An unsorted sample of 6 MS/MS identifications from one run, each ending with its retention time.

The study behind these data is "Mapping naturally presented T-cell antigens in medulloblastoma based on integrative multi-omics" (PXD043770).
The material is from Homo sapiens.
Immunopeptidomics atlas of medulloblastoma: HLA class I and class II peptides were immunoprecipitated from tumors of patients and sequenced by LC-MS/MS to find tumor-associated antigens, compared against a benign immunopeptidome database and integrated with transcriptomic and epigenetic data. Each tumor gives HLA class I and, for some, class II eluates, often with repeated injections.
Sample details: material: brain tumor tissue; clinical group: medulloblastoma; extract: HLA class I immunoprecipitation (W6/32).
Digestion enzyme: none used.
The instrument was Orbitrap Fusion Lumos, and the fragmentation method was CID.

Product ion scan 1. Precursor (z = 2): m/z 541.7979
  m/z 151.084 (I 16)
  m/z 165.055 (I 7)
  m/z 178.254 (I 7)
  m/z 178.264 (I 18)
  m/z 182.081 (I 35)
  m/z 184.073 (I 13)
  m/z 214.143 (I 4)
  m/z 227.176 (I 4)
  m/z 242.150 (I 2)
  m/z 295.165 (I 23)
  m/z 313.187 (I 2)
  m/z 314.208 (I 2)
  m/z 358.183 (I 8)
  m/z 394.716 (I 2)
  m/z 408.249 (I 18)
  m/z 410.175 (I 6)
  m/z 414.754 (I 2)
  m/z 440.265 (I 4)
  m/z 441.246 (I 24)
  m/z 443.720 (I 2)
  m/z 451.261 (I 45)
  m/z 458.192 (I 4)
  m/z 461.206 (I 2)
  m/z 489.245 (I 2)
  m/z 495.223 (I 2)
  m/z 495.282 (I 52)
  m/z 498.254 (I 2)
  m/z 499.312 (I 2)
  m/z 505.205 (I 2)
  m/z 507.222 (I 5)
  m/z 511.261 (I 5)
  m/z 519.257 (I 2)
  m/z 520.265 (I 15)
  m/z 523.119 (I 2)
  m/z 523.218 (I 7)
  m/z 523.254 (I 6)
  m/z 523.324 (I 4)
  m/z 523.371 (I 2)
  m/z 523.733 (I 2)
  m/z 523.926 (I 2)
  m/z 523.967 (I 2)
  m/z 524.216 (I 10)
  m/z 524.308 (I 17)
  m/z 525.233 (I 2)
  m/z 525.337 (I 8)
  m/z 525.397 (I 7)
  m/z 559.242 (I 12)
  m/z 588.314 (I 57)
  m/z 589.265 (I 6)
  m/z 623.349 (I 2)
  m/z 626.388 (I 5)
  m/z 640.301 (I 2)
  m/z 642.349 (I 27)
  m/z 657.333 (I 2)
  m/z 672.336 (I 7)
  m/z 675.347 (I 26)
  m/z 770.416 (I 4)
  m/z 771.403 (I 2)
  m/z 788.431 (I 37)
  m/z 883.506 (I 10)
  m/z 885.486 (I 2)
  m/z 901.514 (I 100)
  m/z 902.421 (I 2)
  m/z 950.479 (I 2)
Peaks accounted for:
mz,ion
182.081,y1 +Y
295.165,y2 +L
408.249,y3 +L
495.282,y4 +S
642.349,y5 +F
242.150,b2 +LQ
313.187,b3 +A
441.246,b4 +Q
588.314,b5 +F
675.347,b6 +S
788.431,b7 +L
901.514,b8 +L
657.333,b6-H2O
771.403,b7-NH3
883.506,b8-H2O
227.176,internal LL
314.208,internal SLL
Proposed peptides:
* LQAQFSLLY [near certain]
Recorded at 79.9 min

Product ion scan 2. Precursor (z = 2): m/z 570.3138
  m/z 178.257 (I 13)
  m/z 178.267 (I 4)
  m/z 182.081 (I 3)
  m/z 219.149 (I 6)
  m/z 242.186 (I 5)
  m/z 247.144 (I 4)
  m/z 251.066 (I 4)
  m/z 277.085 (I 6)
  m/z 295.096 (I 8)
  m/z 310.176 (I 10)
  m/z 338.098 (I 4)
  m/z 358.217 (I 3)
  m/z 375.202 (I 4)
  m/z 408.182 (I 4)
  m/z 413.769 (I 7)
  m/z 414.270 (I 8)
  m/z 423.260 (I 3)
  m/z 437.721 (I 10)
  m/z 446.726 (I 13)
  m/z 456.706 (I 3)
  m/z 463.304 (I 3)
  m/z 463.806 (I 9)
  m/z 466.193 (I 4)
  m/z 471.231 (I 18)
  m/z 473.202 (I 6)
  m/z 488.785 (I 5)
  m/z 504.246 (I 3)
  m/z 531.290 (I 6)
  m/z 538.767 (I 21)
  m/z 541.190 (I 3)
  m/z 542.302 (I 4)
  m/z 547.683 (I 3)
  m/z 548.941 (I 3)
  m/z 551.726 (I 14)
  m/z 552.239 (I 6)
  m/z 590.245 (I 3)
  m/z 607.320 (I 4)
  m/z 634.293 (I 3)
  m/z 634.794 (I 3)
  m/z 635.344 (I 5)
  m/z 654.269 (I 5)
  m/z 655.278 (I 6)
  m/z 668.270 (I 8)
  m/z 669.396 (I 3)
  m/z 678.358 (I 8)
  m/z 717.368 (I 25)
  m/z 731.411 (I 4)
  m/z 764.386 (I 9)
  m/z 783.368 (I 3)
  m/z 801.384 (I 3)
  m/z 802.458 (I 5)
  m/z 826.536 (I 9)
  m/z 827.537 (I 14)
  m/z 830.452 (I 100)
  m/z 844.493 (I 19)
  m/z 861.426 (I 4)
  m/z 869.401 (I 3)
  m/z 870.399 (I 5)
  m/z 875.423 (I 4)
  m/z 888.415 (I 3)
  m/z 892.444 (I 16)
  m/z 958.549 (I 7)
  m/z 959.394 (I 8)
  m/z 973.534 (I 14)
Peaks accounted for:
mz,ion
182.081,y1 +Y
310.176,y2 +K
423.260,y3 +L
669.396,y5 +VF
471.231,b4
717.368,b6 +VF
830.452,b7 +L
958.549,b8 +K
802.458,a7
Proposed peptides:
* RNAEVFLKY [very likely]
Apparently also in the isolation window: FVQEKVLEM[Oxidation] (2+), giving b2 247.144, y2 295.096, b3 375.202, y3 408.182, b4 504.246, y5 635.344, b6 731.411, y6 764.386, b7 844.493, y7 892.444, b8 973.534
Recorded at 41.6 min

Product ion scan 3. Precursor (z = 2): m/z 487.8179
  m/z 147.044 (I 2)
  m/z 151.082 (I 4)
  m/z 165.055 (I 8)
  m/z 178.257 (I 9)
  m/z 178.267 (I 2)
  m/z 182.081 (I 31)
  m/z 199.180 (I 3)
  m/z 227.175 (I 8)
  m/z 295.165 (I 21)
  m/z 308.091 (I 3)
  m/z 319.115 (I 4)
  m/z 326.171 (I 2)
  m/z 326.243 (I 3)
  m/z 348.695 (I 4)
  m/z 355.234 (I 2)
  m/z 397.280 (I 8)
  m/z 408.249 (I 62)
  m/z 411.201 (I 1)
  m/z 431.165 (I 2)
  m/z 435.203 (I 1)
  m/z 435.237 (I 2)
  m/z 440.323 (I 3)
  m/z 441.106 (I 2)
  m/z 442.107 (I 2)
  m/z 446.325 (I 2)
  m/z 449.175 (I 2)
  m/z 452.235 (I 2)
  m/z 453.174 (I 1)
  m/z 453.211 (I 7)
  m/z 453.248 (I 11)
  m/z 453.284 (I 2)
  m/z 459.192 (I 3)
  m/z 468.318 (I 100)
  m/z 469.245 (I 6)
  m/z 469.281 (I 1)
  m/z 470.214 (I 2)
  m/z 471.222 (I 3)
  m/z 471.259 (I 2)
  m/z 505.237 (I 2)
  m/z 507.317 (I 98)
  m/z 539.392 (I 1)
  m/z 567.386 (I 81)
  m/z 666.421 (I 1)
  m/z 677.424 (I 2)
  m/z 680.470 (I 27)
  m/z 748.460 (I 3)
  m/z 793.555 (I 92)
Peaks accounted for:
mz,ion
182.081,y1 +Y
295.165,y2 +L
408.249,y3 +L
507.317,y4 +V
677.424,y6 +GL
748.460,y7 +A
227.175,b2 +LL
355.234,b4 +AG
468.318,b5 +L
567.386,b6 +V
680.470,b7 +L
793.555,b8 +L
199.180,a2
440.323,a5
539.392,a6
326.243,internal LVL
Proposed peptides:
* LLAGLVLLY [near certain]
Recorded at 96.7 min

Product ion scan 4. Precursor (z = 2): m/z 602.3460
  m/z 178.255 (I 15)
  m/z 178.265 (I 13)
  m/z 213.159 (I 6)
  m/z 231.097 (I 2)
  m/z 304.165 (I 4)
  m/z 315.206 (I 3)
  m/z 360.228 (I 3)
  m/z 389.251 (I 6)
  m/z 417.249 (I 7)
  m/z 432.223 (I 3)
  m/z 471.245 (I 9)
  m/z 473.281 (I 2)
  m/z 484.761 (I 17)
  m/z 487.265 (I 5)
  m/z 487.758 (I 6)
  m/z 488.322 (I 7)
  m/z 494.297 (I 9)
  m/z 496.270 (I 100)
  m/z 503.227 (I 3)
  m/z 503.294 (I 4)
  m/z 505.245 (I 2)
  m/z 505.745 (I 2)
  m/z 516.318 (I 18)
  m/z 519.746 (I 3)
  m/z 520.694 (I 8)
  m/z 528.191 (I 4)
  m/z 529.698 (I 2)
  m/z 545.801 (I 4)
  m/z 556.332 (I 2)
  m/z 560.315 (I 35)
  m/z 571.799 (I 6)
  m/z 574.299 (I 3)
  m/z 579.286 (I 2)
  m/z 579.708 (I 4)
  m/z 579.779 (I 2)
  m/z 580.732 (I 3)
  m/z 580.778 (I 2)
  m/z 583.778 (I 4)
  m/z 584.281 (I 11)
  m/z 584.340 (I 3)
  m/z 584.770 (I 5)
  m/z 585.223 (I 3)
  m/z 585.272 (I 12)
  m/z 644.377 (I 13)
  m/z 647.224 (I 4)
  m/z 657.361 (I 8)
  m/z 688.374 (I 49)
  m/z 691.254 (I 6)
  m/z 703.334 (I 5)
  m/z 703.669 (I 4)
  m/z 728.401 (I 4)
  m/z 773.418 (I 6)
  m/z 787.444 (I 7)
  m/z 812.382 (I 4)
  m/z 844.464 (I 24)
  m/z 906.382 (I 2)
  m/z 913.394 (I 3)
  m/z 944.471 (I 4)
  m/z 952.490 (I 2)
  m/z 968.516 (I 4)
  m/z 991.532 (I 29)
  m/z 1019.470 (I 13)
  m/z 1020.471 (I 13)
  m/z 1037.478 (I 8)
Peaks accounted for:
mz,ion
389.251,y3 +TLR
503.294,y4 +N
560.315,y5 +G
688.374,y6 +Q
787.444,y7 +V
844.464,y8 +G
991.532,y9 +F
496.270,y9^2
545.801,y10^2 +V
213.159,b2 +LV
360.228,b3 +F
417.249,b4 +G
516.318,b5 +V
644.377,b6 +Q
487.265,y9-H2O^2
487.758,y9-NH3^2
488.322,a5
304.165,internal VFG
432.223,internal FGVQ
Proposed peptides:
* LVFGVQGNTLR [near certain]
Recorded at 53.8 min

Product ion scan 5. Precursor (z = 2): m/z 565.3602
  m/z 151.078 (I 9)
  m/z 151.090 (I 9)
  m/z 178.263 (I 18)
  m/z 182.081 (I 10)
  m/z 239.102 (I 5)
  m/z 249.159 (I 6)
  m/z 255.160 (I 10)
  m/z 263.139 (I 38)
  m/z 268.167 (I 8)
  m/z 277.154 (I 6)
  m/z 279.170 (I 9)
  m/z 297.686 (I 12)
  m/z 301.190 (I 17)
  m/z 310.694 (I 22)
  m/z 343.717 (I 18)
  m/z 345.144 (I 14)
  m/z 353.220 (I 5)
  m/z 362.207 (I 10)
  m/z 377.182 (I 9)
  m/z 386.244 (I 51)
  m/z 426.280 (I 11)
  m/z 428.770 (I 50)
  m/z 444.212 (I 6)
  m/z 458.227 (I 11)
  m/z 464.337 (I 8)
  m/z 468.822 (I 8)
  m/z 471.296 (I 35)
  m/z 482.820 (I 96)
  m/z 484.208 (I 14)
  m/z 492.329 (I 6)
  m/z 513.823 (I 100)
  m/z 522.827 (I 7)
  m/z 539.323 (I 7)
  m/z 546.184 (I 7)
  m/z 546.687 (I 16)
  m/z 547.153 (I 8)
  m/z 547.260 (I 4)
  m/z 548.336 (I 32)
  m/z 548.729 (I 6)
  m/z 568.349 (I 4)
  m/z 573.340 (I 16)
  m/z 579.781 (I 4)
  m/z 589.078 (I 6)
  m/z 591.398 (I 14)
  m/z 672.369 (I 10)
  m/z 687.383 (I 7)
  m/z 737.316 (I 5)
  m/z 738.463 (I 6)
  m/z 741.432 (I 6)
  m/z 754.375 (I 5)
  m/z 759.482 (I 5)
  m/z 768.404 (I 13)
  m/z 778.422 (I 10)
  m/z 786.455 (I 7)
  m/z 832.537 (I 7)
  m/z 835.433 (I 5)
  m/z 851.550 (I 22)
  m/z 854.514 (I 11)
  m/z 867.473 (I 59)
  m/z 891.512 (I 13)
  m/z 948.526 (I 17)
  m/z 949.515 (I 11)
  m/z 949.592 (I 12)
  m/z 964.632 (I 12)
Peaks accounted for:
mz,ion
279.170,y2 +LF
539.323,y4 +FL
492.329,b4
591.398,b5 +V
738.463,b6 +F
851.550,b7 +L
426.280,b7^2
964.632,b8 +L
482.820,b8^2
464.337,a4
Proposed peptides:
* KLLHVFLLF [near certain]
Recorded at 77.8 min

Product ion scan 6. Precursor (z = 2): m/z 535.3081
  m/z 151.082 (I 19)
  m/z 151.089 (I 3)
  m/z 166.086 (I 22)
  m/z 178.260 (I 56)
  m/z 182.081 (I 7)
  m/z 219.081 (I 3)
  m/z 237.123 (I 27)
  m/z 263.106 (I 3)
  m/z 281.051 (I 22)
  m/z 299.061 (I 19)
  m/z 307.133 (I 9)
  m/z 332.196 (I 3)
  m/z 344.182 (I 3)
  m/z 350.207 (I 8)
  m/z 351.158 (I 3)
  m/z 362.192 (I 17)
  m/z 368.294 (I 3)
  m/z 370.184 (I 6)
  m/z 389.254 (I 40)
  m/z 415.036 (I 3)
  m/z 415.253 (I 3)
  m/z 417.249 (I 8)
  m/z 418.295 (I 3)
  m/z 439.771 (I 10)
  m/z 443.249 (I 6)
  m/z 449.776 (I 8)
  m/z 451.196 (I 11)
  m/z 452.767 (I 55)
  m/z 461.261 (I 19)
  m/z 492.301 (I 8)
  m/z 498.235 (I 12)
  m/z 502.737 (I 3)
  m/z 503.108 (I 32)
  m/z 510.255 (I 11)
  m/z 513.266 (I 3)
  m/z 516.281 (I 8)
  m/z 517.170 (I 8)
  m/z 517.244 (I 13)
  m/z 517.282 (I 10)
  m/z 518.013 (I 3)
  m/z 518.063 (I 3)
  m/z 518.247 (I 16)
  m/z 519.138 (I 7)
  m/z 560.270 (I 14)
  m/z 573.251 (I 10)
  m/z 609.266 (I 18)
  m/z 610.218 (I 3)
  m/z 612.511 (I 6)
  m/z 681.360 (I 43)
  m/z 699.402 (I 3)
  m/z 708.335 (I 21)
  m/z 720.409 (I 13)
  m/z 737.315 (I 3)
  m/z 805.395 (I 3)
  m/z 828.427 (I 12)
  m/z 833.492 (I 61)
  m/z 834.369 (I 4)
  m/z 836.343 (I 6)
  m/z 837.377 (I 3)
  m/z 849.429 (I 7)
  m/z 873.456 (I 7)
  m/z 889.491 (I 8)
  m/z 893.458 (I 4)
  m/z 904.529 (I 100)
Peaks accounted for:
mz,ion
166.086,y1 +F
237.123,y2 +A
350.207,y3 +L
681.360,y6 +PYA
828.427,y7 +F
389.254,b3 +KLF
720.409,b6 +PYA
833.492,b7 +L
417.249,b7^2
904.529,b8 +A
452.767,b8^2
332.196,y3-H2O
516.281,internal PYALA
Proposed peptides:
* KLFPYALAF [near certain]
Recorded at 79.0 min